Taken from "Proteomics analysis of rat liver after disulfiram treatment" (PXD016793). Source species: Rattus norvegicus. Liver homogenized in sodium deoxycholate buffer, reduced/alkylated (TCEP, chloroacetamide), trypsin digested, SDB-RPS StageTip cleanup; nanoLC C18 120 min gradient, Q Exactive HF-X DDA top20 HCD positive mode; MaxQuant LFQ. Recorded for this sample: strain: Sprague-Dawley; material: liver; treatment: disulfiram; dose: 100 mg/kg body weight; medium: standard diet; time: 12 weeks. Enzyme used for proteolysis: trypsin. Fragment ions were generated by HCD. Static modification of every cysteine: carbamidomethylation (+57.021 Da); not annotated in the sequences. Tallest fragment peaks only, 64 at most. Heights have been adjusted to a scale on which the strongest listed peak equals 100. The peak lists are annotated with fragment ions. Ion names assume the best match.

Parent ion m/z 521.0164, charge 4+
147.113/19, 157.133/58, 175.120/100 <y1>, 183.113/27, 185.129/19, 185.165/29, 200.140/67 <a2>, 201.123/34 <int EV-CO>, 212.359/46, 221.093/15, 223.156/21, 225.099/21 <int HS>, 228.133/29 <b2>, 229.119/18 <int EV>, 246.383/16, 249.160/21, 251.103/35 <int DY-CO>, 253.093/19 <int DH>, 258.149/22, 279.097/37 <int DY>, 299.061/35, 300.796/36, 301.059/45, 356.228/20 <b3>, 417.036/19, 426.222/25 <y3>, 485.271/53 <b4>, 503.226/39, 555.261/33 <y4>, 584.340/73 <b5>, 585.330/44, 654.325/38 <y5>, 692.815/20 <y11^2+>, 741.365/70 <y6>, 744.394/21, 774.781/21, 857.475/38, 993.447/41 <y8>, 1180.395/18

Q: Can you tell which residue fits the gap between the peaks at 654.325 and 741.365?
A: The spacing of 87.040 matches serine (S), whose residue mass is 87.032.

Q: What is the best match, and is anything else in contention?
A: NLKEVLDYIDHSVENHR
ID confidence: almost certain
Could also be: none

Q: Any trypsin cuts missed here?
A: 1, located after K3.

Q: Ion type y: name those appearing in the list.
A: y1, y3, y4, y5, y6, y8 and y11.

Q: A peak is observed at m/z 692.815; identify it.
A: The ion y11^2+ gives the peak at m/z 692.815; it corresponds to the last 11 residues (DYIDHSVENHR), charge 2+.

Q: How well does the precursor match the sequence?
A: Against the calculated m/z of 521.0157, the error is +1.3 ppm.